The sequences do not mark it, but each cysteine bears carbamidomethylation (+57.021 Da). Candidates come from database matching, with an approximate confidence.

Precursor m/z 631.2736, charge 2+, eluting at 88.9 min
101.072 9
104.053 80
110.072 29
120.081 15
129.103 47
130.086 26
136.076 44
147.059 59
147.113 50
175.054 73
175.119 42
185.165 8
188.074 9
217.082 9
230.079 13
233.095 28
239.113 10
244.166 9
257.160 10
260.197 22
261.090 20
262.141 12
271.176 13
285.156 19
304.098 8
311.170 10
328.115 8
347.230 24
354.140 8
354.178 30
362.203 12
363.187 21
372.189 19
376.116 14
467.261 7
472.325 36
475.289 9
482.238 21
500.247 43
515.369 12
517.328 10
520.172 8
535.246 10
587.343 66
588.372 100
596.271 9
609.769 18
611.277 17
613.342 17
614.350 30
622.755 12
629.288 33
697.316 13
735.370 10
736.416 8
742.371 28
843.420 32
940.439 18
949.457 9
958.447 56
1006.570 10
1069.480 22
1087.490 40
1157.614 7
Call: [+43.0058]-MEDTLEHTDK
Confidence in the match: 99%
Other possibilities: n/a
Modifications: carbamylation on the N-terminus
Formula: C50H80N14O22S
Monoisotopic mass: 1260.5292 Da
Error: +2.7 ppm
Intensity explained: 51%
Backbone bonds with an ion: 9 of 9
From protein: A-kinase anchor protein 12 (AKAP12, Q02952)
Position in protein: 1239-1248
Species: Homo sapiens
Measured neutral mass: 1260.533 Da
Residues whose order the peaks leave open: none
Peaks accounted for:
101.072 9 none
104.053 80 imm(M)
110.072 29 imm(H)
120.081 15 none
129.103 47 y1-H2O
130.086 26 y1-NH3
136.076 44 none
147.059 59 a1
147.113 50 y1
175.054 73 b1
175.119 42 none
185.165 8 none
188.074 9 none
217.082 9 int. DT
230.079 13 none
233.095 28 none
239.113 10 int. HT
244.166 9 none
257.160 10 none
260.197 22 none
261.090 20 none
262.141 12 y2
271.176 13 none
285.156 19 none
304.098 8 b2
311.170 10 none
328.115 8 none
347.230 24 none
354.140 8 int. HTD
354.178 30 none
362.203 12 none
363.187 21 y3
372.189 19 none
376.116 14 none
467.261 7 none
472.325 36 none
475.289 9 none
482.238 21 y4-H2O
500.247 43 y4
515.369 12 none
517.328 10 none
520.172 8 b4
535.246 10 y9-H2O^2
587.343 66 none
588.372 100 none
596.271 9 none
609.769 18 none
611.277 17 y5-H2O
613.342 17 none
614.350 30 none
622.755 12 parent-NH3^2
629.288 33 y5
697.316 13 none
735.370 10 none
736.416 8 none
742.371 28 y6
843.420 32 y7
940.439 18 y8-H2O
949.457 9 none
958.447 56 y8
1006.570 10 none
1069.480 22 y9-H2O
1087.490 40 y9
1157.614 7 none

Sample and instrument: The origin of the sample is Homo sapiens. The sample: material: cell line; strain: KURAMOCHI. enzyme=trypsin. Fragmentation = HCD.